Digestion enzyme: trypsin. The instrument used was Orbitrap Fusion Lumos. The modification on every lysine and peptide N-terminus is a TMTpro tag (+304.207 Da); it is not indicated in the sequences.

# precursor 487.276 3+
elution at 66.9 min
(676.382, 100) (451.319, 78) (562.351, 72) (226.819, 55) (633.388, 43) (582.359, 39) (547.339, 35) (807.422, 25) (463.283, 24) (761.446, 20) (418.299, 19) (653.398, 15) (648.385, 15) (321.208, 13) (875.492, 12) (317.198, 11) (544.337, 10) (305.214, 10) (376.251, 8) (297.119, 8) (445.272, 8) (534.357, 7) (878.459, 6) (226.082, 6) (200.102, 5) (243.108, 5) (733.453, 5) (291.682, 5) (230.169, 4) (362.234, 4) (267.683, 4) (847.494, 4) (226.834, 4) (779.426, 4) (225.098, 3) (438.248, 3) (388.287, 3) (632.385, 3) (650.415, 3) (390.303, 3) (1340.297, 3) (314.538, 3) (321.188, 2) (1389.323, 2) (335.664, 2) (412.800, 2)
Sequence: LQ(deam)EMAMK
P(correct): 99%
Molecular formula: C51[13C]14H112N10[15N]4O18S2
Theoretical neutral mass: 1458.8072 Da
Explained intensity: 49%
Bond coverage: 6 of 6
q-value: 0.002
Measured neutral mass: 1458.806 Da
Labelled peaks: 676.38: b3 | 451.32: y1 | 582.36: y2 | 547.34: b2 | 807.42: b4 | 418.30: b1 | 653.40: y3 | 648.39: a3 | 305.21: tag ion | 878.46: b5 | 291.68: y2 2+ | 779.43: a4 | 390.30: a1